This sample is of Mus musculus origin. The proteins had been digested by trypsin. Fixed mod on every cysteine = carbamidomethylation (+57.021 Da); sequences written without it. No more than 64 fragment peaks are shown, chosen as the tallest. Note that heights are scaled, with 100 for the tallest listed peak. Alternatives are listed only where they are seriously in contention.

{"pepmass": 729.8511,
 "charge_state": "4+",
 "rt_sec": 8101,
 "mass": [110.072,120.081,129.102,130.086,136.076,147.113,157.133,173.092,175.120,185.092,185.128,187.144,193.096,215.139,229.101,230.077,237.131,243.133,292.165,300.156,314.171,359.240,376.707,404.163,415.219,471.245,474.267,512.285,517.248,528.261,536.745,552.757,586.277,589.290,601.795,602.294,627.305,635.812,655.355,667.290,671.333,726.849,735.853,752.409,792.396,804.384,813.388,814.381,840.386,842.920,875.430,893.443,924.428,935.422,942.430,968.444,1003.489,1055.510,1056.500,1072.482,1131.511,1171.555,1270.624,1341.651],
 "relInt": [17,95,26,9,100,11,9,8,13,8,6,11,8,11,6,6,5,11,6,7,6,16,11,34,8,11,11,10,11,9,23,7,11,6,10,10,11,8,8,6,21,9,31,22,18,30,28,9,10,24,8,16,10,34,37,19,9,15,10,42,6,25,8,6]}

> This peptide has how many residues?
26 residues.

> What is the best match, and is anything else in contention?
YKDNFTAAGYTTLEAVVHMSQDDLAR (prob. 99%)

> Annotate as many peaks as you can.
110.072 immonium H
120.081 immonium F
136.076 immonium Y
157.133 internal LA-CO
173.092 internal TA
175.120 y(1)
185.128 internal LA
187.144 internal TL-CO
215.139 internal TL
230.077 internal DN
243.133 internal LE
292.165 b(2)
300.156 internal EAV
314.171 internal LEA
359.240 y(3)
415.219 internal TLEA
474.267 y(4)
536.745 y(9)(2+)
586.277 y(10)(2+)
589.290 y(5)
627.305 y(11)-NH3(2+)
635.812 y(11)(2+)
671.333 y(12)(2+)
726.849 y(13)-H2O(2+)
735.853 y(13)(2+)
792.396 y(14)(2+)
804.384 y(7)
840.386 b(7)
842.920 y(15)(2+)
893.443 y(16)(2+)
935.422 y(8)
968.444 b(9)
1003.489 y(18)(2+)
1072.482 y(9)
1131.511 b(10)
1171.555 y(10)
1270.624 y(11)
1341.651 y(12)

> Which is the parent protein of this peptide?
Ephrin type-A receptor 4 (Epha4, Q03137), residues 928 to 953 (not unique: other genes encoding it, 1).